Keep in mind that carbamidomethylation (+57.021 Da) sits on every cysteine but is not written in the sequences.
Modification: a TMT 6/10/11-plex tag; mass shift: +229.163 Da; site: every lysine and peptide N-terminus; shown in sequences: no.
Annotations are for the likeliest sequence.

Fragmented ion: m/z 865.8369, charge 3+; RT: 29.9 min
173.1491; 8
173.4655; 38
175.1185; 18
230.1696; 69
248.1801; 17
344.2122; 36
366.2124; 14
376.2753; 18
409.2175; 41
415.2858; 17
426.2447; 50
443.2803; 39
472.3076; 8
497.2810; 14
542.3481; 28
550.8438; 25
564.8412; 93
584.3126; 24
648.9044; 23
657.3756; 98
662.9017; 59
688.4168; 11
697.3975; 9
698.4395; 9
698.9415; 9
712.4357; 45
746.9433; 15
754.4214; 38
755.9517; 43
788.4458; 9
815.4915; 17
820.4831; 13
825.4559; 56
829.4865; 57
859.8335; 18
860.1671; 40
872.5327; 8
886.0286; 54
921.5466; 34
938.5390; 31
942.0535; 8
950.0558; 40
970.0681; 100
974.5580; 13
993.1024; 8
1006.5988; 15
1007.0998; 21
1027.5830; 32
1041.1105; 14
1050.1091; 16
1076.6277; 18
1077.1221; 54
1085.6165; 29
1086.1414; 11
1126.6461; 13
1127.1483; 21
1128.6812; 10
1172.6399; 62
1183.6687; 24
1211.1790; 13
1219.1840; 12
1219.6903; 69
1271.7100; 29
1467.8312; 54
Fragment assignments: y18++ at 970.0681, b4 at 657.3756, b7++ at 564.8412, intact tag at 230.1696, y12 at 1172.6399, b9++ at 662.9017, b12++ at 829.4865, y9 at 825.4559, y20++ at 1077.1221, y15 at 1467.8312, b13++ at 886.0286, y4 at 426.2447, b10++ at 712.4357, b11++ at 755.9517, y4-NH3 at 409.2175, b15++ at 950.0558, p-NH3+++ at 860.1671, b2 at 443.2803, y8 at 754.4214, b1 at 344.2122, b14++ at 921.5466, y19++ at 1027.5830, y10 at 938.5390, y11 at 1085.6165, y13 at 1271.7100, b3 at 542.3481, y6 at 584.3126, b16++ M+1 at 1007.0998, y21++ M+1 at 1127.1483, b18-H2O++ at 1076.6277, y1 at 175.1185, p-H2O+++ at 859.8335, a2 at 415.2858, b17++ at 1050.1091, b16++ at 1006.5988, b11-H2O++ at 746.9433, y5 at 497.2810, b17-H2O++ at 1041.1105, b12-H2O++ at 820.4831, y21++ at 1126.6461, b7 at 1128.6812, y7 at 697.3975, int. GGK at 472.3076
Peptide: NVVN(+0.98)GGKPVVSFIAGISAPPGR
Estimated probability: 99%
Mods: deamidation on N4
Molecular formula: C112[13C]8H197N29[15N]2O32
Theoretical neutral mass: 2594.4950 Da
Error: -2.4 ppm
Backbone bonds with an ion: 16 of 21
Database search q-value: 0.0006
From protein: Succinate--CoA ligase [ADP-forming] subunit alpha, mitochondrial (CTHT_0068800, G0SH58)
Residues: 262-283
Taxon: Chaetomium thermophilum

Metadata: Species sampled: Thermochaetoides thermophila. Sample conditions: strain: CGMCC 3.17990; material: mycelium; medium: CCM medium; time: 3 days growth; temperature: 30, 50 and 55 °C mixed in one TMT set; fraction: 17. The proteins underwent trypsin digestion. The peptide ions were fragmented by HCD; the mass spectrometer was Q Exactive Plus.